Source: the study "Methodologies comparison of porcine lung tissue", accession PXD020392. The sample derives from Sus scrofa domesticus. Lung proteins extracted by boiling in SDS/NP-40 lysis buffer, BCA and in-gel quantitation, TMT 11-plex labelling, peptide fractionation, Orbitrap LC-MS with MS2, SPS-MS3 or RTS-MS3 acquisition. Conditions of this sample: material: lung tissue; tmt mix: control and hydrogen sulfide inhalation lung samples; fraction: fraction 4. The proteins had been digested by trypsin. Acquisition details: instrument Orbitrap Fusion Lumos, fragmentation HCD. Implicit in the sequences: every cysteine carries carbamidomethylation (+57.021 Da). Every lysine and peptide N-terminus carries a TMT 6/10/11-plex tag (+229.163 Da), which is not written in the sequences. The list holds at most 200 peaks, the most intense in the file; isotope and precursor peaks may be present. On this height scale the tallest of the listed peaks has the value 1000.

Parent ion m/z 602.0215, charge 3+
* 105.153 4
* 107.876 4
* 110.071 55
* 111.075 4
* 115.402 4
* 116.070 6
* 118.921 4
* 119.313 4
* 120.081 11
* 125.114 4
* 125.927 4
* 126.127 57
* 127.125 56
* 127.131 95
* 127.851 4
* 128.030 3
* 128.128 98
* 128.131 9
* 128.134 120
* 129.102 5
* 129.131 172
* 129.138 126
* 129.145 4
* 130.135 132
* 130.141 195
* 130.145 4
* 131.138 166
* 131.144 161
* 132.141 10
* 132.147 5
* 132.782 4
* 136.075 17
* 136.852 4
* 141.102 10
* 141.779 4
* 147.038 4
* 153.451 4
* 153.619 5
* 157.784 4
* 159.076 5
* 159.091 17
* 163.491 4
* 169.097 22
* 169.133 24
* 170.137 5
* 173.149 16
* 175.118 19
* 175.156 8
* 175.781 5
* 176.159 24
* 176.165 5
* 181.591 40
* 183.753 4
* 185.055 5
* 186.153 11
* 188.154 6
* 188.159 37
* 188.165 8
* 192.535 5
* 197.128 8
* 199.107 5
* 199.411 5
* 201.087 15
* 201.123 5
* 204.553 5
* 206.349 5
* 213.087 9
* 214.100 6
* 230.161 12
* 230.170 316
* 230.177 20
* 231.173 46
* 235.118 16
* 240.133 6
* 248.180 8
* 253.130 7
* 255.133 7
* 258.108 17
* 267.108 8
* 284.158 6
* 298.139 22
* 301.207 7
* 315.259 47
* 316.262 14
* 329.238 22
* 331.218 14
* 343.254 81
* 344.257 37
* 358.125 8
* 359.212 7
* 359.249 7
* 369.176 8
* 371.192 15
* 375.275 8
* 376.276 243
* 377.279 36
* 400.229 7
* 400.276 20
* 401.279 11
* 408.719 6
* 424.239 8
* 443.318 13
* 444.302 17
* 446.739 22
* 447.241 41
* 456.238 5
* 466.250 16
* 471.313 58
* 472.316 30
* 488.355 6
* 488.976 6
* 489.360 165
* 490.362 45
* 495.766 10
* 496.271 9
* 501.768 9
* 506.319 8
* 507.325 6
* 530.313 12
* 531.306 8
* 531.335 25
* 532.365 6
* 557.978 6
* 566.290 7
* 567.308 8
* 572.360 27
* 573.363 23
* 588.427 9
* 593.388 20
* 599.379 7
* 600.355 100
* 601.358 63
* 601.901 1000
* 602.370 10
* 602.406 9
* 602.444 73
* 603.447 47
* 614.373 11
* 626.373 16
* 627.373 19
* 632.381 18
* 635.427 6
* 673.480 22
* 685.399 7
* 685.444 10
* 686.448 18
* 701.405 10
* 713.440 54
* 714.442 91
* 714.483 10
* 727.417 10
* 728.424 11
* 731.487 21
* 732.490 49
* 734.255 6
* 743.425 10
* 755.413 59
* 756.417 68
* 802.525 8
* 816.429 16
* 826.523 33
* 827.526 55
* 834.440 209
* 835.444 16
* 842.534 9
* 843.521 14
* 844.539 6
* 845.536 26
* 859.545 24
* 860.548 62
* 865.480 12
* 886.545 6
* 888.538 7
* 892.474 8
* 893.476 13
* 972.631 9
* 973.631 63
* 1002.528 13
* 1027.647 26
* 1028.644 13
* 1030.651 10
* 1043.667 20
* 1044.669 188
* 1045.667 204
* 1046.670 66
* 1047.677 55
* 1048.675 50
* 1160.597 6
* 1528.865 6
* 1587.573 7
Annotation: 376.276 [y1] | 489.360 [y2] | 673.480 [y4] | 802.525 [y5] | 331.218 [b1] | 444.302 [b2] | 531.335 [b3] | 632.381 [b4] | 834.440 [b6] | 1002.528 [b8] | 359.249 [y1-17] | 728.424 [y12-18^2] | 614.373 [b4-18] | 701.405 [b5-18] | 816.429 [b6-18] | 298.139 [internal PAE] | 369.176 [internal PAEA] | 230.170 [tag ion] | 126.127 [tag reporter] | 127.125 [tag reporter] | 127.131 [tag reporter] | 128.128 [tag reporter] | 128.131 [tag reporter] | 128.134 [tag reporter] | 129.131 [tag reporter] | 129.138 [tag reporter] | 129.145 [tag reporter] | 130.135 [tag reporter] | 130.141 [tag reporter] | 130.145 [tag reporter] | 131.138 [tag reporter] | 131.144 [tag reporter] | 132.141 [tag reporter isotope] | 132.147 [tag reporter isotope] | 231.173 [tag ion isotope] | 377.279 [y1 isotope] | 490.362 [y2 isotope] | 835.444 [b6 isotope]
Proposed sequence: TISTSDPAEALIK
ID confidence: 0.99
Lower-ranked matches: n/a
Mods: only the fixed ones
Molecular formula: C74[13C]8H140N16[15N]2O26
Error: +1.7 ppm
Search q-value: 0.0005
Measured neutral mass: 1803.043 Da